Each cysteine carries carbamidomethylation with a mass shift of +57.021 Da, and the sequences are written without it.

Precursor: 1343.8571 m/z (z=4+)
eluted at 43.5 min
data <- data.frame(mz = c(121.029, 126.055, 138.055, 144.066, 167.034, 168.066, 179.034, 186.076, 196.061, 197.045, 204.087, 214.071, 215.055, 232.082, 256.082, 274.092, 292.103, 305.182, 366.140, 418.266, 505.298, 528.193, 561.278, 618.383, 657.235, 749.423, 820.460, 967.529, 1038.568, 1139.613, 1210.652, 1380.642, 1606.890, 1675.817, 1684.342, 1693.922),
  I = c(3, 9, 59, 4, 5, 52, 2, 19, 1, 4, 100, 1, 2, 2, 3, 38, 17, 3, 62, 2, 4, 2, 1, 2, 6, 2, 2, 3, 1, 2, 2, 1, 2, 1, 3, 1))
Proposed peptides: no confident match
Precursor neutral mass: 5371.399 Da

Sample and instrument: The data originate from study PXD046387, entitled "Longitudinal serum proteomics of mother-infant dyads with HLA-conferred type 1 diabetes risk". The biological material was derived from Homo sapiens. Sample details: material: serum; clinical group: HLA-conferred type 1 diabetes risk; time: time of delivery. The enzyme used for digestion was trypsin. These are HCD spectra acquired on Q Exactive HF.